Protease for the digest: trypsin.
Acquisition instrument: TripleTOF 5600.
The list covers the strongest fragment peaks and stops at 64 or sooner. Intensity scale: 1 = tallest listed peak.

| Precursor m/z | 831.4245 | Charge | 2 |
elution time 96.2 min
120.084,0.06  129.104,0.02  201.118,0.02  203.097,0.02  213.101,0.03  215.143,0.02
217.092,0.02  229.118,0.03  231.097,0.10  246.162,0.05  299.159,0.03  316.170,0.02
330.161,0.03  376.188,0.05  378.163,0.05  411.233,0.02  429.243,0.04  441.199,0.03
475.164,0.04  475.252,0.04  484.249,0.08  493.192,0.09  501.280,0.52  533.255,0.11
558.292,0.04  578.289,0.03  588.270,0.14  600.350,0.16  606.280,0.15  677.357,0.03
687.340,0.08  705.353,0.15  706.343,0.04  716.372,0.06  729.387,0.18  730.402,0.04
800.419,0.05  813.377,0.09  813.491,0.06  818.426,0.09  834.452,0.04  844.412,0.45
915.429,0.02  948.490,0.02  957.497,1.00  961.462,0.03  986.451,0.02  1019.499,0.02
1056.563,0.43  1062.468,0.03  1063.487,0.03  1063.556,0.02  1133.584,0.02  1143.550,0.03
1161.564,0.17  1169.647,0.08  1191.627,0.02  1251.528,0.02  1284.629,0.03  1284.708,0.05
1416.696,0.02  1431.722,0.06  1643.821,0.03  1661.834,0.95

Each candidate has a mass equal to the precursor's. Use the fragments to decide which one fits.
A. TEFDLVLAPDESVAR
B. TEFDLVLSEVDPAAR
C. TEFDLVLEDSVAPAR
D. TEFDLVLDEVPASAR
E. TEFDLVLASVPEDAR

Answer: D

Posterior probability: 99%
Peak identities:
957.497 y9
1661.834 precursor
501.280 y5
844.412 y8
1056.563 y10
729.387 y7
1161.564 b10
600.350 y6
606.280 b5
705.353 b6
588.270 b5-H2O
231.097 b2
818.426 b7
493.192 b4
1169.647 y11
687.340 b6-H2O
484.249 y5-NH3
716.372 y13++
800.419 b7-H2O
376.188 internal-FDL
378.163 b3
475.252 internal-FDLV
441.199 internal-DEVP
229.118 internal-DL
1143.550 b10-H2O
1416.696 b13